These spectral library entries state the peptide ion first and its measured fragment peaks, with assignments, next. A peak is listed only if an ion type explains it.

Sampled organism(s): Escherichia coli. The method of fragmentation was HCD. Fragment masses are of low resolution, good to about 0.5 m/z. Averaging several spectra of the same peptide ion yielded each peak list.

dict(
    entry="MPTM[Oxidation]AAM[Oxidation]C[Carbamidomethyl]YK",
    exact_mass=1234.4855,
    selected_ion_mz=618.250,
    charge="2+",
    peak_list=[(201.19,22,"a2"),(229.12,15,"b2"),(302.19,6,"a3"),(310.19,10,"y2"),(330.16,28,"b3"),(470.21,20,"y3"),(471.15,6,"y3 isotope"),(477.25,10,"b4"),(530.29,7,"b5-H2O"),(552.98,100,"y9 2+"),(601.28,39,"b6-H2O"),(602.43,7,"b6-H2O isotope"),(688.39,23,"y5"),(689.40,6,"y5 isotope"),(759.40,53,"y6"),(766.38,6,"b7"),(906.44,36,"y7"),(907.33,6,"y7 isotope"),(926.39,13,"b8"),(989.46,8,"y8-H2O"),(1007.37,44,"y8"),(1008.51,17,"y8 isotope"),(1104.46,22,"y9"),(1105.39,9,"y9 isotope")]
)
Certainty: very strong

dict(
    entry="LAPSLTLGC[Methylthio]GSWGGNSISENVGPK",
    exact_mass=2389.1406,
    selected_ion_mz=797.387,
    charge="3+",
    peak_list=[(130.12,13,"y1-NH3"),(157.05,12,"a2"),(159.04,48,"Imm-W"),(185.13,21,"b2"),(244.16,12,"y2"),(284.11,6,"y3-NH3"),(301.15,35,"y3"),(383.23,9,"y4-NH3"),(454.28,6,"a5"),(464.30,8,"b5-H2O"),(482.25,6,"b5"),(514.33,16,"y5"),(565.40,9,"b6-H2O"),(583.40,6,"b6"),(643.32,18,"y6"),(644.26,6,"y6 isotope"),(674.00,6,"b14 2+"),(678.44,9,"b7-H2O"),(696.36,6,"b7"),(730.37,100,"y7"),(731.37,44,"y7 isotope"),(843.49,37,"y8"),(844.43,22,"y8 isotope"),(848.15,7,"y17 2+"),(930.58,29,"y9"),(1028.48,8,"b11-H2O"),(1044.47,8,"y10"),(1046.50,8,"b11"),(1101.59,12,"y11"),(1102.67,9,"y11 isotope"),(1140.64,6,"y12-H2O"),(1141.55,20,"y12-NH3"),(1142.58,12,"y12-NH3 isotope"),(1158.60,31,"y12"),(1159.56,17,"y12 isotope")]
)
Certainty: very strong